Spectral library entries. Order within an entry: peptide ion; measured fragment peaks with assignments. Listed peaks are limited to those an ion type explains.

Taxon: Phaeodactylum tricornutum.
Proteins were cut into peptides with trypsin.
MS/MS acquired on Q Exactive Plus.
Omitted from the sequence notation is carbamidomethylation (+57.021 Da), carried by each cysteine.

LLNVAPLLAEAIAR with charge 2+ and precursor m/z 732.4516
m/z 102.05, intensity 73, ion E immonium
m/z 141.10, intensity 41, ion internal-AP-CO
m/z 143.12, intensity 103, ion internal-VA-CO
m/z 157.13, intensity 56, ion internal-LA-CO
m/z 169.10, intensity 84, ion internal-AP
m/z 171.11, intensity 51, ion internal-VA
m/z 175.12, intensity 182, ion y1
m/z 183.15, intensity 77, ion internal-PL-CO
m/z 185.13, intensity 56, ion internal-LA
m/z 186.12, intensity 147, ion internal-NV-CO
m/z 199.18, intensity 226, ion a2
m/z 211.14, intensity 73, ion internal-PL
m/z 214.12, intensity 194, ion internal-NV
m/z 227.17, intensity 195, ion b2
m/z 228.13, intensity 128, ion internal-LN
m/z 282.18, intensity 49, ion internal-APL
m/z 285.15, intensity 109, ion internal-NVA
m/z 327.20, intensity 91, ion internal-LNV
m/z 341.22, intensity 312, ion b3
m/z 398.24, intensity 96, ion internal-LNVA
m/z 430.27, intensity 56, ion y4
m/z 440.28, intensity 59, ion b4
m/z 477.29, intensity 40, ion y9++
m/z 595.34, intensity 42, ion internal-PLLAEA
m/z 630.35, intensity 86, ion y6
m/z 743.43, intensity 77, ion y7
m/z 856.52, intensity 36, ion y8
m/z 953.57, intensity 1000, ion y9
m/z 1024.61, intensity 395, ion y10
m/z 1123.69, intensity 68, ion y11
m/z 1237.72, intensity 99, ion y12
Confidence: very high, 99%

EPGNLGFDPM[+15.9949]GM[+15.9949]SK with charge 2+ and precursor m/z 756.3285
m/z 120.08, intensity 440, ion F immonium
m/z 129.10, intensity 792, ion y1-H2O
m/z 130.09, intensity 205, ion y1-NH3
m/z 147.11, intensity 343, ion y1
m/z 199.11, intensity 103, ion a2
m/z 209.09, intensity 526, ion b2-H2O
m/z 234.14, intensity 95, ion y2
m/z 269.12, intensity 182, ion internal-PGN
m/z 380.16, intensity 648, ion b4-H2O
m/z 381.14, intensity 101, ion b4-NH3
m/z 398.17, intensity 204, ion b4
m/z 438.20, intensity 220, ion y4
m/z 493.24, intensity 713, ion b5-H2O
m/z 618.29, intensity 1000, ion y6-CH4SO
m/z 682.29, intensity 927, ion y6
m/z 733.31, intensity 162, ion y7-CH4SO
m/z 797.31, intensity 89, ion y7
m/z 880.39, intensity 86, ion y8-CH4SO
m/z 937.41, intensity 577, ion y9-CH4SO
m/z 944.39, intensity 76, ion y8
m/z 1001.40, intensity 371, ion y9
m/z 1050.49, intensity 160, ion y10-CH4SO
Confidence: very high, 99%

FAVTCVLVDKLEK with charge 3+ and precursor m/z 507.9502
m/z 120.08, intensity 1000, ion F immonium
m/z 129.10, intensity 230, ion y1-H2O
m/z 130.09, intensity 81, ion y1-NH3
m/z 133.04, intensity 41, ion C(cam) immonium
m/z 147.11, intensity 107, ion y1
m/z 191.12, intensity 177, ion a2
m/z 219.11, intensity 89, ion b2
m/z 258.14, intensity 45, ion y2-H2O
m/z 361.15, intensity 35, ion internal-VTC
m/z 389.24, intensity 20, ion y3
m/z 517.33, intensity 20, ion y4
m/z 552.31, intensity 23, ion y9++
m/z 602.83, intensity 17, ion y10++
m/z 632.36, intensity 42, ion y5
m/z 844.51, intensity 113, ion y7
m/z 943.58, intensity 21, ion y8
m/z 1103.60, intensity 19, ion y9
Confidence: very high, 99%

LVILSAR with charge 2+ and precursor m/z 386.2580
m/z 60.04, intensity 13, ion S immonium
m/z 72.08, intensity 242, ion V immonium
m/z 86.10, intensity 1000, ion L/I immonium
m/z 112.09, intensity 19, ion R-NH3 immonium
m/z 158.09, intensity 37, ion y1-NH3
m/z 159.08, intensity 19, ion internal-SA
m/z 173.13, intensity 16, ion internal-LS-CO
m/z 175.12, intensity 144, ion y1
m/z 185.16, intensity 400, ion a2
m/z 199.18, intensity 55, ion internal-IL-CO
m/z 201.12, intensity 22, ion internal-LS
m/z 213.16, intensity 161, ion b2
m/z 227.17, intensity 30, ion internal-IL
m/z 229.13, intensity 26, ion y2-NH3
m/z 246.16, intensity 17, ion y2
m/z 316.16, intensity 37, ion y3-NH3
m/z 333.19, intensity 109, ion y3
m/z 429.25, intensity 13, ion y4-NH3
m/z 446.27, intensity 163, ion y4
m/z 542.33, intensity 12, ion y5-NH3
m/z 559.35, intensity 358, ion y5
m/z 658.43, intensity 43, ion y6
Confidence: very high, 99%

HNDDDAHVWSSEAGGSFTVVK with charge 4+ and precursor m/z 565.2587
m/z 159.09, intensity 222, ion W immonium
m/z 201.12, intensity 161, ion internal-TV
m/z 246.18, intensity 331, ion y2
m/z 252.11, intensity 167, ion b2
m/z 258.11, intensity 387, ion internal-EAG
m/z 331.69, intensity 138, ion y6-H2O++
m/z 345.25, intensity 143, ion y3
m/z 360.21, intensity 97, ion y7-H2O++
m/z 388.72, intensity 104, ion y8-H2O++
m/z 403.14, intensity 1000, ion b7++
m/z 446.29, intensity 332, ion y4
m/z 452.68, intensity 666, ion b8++
m/z 545.72, intensity 291, ion b9++
m/z 575.35, intensity 276, ion y5-H2O
m/z 580.23, intensity 250, ion b10-H2O++
m/z 589.23, intensity 284, ion b10++
m/z 593.36, intensity 286, ion y5
m/z 597.19, intensity 186, ion b5
m/z 623.74, intensity 280, ion b11-H2O++
m/z 632.75, intensity 104, ion b11++
m/z 668.22, intensity 410, ion b6
m/z 680.40, intensity 191, ion y6
m/z 688.26, intensity 223, ion b12-H2O++
m/z 697.27, intensity 194, ion b12++
m/z 737.42, intensity 299, ion y7
m/z 776.43, intensity 89, ion y8-H2O
m/z 777.28, intensity 95, ion a7
m/z 794.44, intensity 563, ion y8
m/z 805.28, intensity 348, ion b7
m/z 865.47, intensity 157, ion y9
m/z 876.35, intensity 89, ion a8
m/z 904.35, intensity 323, ion b8
Confidence: very high, 99%

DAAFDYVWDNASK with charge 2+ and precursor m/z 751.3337
m/z 120.08, intensity 858, ion F immonium
m/z 129.10, intensity 491, ion y1-H2O
m/z 130.09, intensity 138, ion y1-NH3
m/z 136.08, intensity 669, ion Y immonium
m/z 147.11, intensity 194, ion y1
m/z 158.09, intensity 68, ion internal-NA-CO
m/z 159.08, intensity 526, ion a2
m/z 159.09, intensity 221, ion W immonium
m/z 186.09, intensity 82, ion internal-NA
m/z 187.07, intensity 1000, ion b2
m/z 191.12, intensity 142, ion internal-AF-CO
m/z 219.11, intensity 89, ion internal-AF
m/z 230.08, intensity 173, ion internal-DN
m/z 234.14, intensity 136, ion y2
m/z 235.11, intensity 125, ion internal-FD-CO
m/z 251.10, intensity 67, ion internal-DY-CO
m/z 258.11, intensity 472, ion b3
m/z 263.10, intensity 105, ion internal-FD
m/z 279.10, intensity 66, ion internal-DY
m/z 301.11, intensity 78, ion internal-DNA
m/z 334.14, intensity 144, ion internal-AFD
m/z 419.22, intensity 175, ion y4
m/z 534.25, intensity 105, ion y5
m/z 720.33, intensity 287, ion y6
m/z 819.40, intensity 102, ion y7
Confidence: very high, 99%